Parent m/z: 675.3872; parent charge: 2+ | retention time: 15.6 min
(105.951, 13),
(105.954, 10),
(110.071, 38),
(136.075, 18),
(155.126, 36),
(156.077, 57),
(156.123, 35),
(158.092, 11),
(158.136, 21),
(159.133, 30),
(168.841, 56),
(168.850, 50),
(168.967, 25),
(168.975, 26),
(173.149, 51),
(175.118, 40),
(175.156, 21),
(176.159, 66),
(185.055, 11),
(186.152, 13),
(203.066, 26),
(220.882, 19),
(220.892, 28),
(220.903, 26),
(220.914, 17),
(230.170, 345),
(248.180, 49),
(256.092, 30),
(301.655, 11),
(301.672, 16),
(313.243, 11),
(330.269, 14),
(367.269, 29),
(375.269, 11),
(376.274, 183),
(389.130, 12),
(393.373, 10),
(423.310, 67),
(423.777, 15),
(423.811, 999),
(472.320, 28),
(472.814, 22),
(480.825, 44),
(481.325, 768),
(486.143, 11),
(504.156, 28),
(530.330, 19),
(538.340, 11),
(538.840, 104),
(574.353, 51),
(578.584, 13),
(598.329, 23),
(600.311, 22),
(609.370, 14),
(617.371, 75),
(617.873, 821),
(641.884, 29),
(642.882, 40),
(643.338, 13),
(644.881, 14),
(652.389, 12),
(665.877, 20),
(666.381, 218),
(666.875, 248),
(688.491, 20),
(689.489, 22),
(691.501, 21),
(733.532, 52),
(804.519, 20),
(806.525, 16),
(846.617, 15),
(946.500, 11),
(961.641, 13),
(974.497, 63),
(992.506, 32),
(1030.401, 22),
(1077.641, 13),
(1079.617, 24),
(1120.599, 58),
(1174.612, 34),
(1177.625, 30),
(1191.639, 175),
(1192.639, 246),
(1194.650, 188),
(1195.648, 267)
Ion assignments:
mz,ion
376.274,y1
733.532,y2
846.617,y3
961.641,y4
481.325,y4(2+)
538.840,y5(2+)
574.353,y6(2+)
617.873,y7(2+)
203.066,b2
389.130,b4
504.156,b5
974.497,b7
472.320,y4-H2O(2+)
472.814,y4-NH3(2+)
530.330,y5-NH3(2+)
185.055,b2-H2O
256.092,b3-H2O
486.143,b5-H2O
946.500,a7
666.381,prec-H2O(2+)
666.875,prec-NH3(2+)
230.170,whole tag
Interpretation: DSADDLK[TMT6plex]K[TMT6plex]
Estimated probability: 99%
Molecular formula: C52[13C]8H102N12[15N]2O20 | Calculated monoisotopic mass: 1348.7604 Da | Matched intensity: 47% | Bonds covered: 7 of 7 | Species: Oceanidesulfovibrio marinus | Residues the ladder does not order: none

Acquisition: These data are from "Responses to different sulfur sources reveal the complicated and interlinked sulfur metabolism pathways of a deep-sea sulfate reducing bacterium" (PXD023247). This one is from Oceanidesulfovibrio marinus. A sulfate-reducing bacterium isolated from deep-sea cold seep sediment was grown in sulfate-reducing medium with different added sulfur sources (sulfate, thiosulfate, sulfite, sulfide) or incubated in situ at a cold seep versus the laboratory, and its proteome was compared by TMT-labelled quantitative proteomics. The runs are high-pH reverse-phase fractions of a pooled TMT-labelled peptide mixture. The sample: run type: fraction series; strain: CS1; material: cells. Cleavage enzyme: trypsin. Mass spectrometer Q Exactive Plus, fragmentation HCD.